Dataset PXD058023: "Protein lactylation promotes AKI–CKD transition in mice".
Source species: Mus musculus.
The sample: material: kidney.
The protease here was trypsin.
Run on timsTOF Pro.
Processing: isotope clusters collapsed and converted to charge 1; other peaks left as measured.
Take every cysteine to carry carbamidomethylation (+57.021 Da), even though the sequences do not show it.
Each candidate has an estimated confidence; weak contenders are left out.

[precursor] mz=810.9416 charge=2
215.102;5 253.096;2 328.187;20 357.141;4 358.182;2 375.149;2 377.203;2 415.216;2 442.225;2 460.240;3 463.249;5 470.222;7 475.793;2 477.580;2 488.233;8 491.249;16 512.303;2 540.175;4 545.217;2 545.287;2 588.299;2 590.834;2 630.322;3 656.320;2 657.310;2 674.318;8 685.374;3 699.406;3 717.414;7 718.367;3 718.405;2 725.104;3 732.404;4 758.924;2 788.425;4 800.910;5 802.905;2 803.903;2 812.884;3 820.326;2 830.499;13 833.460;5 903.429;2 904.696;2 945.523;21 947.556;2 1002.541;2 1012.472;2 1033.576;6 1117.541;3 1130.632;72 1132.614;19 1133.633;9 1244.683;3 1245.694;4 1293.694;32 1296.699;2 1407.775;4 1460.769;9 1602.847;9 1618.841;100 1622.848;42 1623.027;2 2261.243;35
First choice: DVLYPSLK[hydroxyisobutyryl]EITEK
Assignment confidence: 80%
Also possible: DVLYPSLKEITEK[hydroxyisobutyryl], probability 5%
Positional isomers that this scan does not fully resolve.
From protein: Peroxisomal biogenesis factor 19 (Pex19, Q8VCI5)
Annotated peaks (first sequence): 377.203 y3, 833.460 y6, 1033.576 y8, 1130.632 y9, 1293.694 y10, 215.102 b2, 328.187 b3, 491.249 b4, 588.299 b5, 788.425 b7, 1002.541 b8, 1244.683 b10, 1245.694 b10 iso1